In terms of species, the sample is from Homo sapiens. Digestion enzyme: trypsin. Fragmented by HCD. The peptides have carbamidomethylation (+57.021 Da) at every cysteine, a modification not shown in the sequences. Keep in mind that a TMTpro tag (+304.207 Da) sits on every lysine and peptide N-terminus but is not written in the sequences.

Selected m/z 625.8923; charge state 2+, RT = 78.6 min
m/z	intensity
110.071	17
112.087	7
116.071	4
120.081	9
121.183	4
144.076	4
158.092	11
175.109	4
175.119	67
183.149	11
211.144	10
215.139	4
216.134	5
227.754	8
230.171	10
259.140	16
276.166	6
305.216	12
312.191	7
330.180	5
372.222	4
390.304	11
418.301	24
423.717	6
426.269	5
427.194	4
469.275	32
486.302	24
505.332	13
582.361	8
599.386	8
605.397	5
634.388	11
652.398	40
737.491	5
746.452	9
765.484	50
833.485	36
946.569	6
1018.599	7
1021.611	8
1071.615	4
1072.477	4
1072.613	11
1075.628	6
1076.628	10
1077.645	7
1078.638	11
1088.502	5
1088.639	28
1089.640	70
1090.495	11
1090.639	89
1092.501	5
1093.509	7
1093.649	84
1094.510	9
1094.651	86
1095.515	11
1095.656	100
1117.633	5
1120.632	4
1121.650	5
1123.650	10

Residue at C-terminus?
The residue is arginine (R).

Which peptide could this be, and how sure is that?
ISFLPLTR
Match probability: 99%

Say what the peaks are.
112.087 is R-NH3 immonium, 120.081 is F immonium, 158.092 is y1-NH3, 175.119 is y1, 259.140 is y2-NH3, 276.166 is y2, 305.216 is intact tag, 312.191 is int(PLT), 372.222 is y3-NH3, 390.304 is a1, 418.301 is b1, 469.275 is y4-NH3, 486.302 is y4, 505.332 is b2, 582.361 is y5-NH3, 599.386 is y5, 634.388 is b3-H2O, 652.398 is b3, 737.491 is a4, 746.452 is y6, 765.484 is b4, 833.485 is y7

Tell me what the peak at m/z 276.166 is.
m/z 276.166 corresponds to y2, i.e. the last 2 residues (TR), charge 1+.

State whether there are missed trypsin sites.
It has none.

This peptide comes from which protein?
Kinase suppressor of Ras 1 (KSR1, Q8IVT5), residues 393 to 400.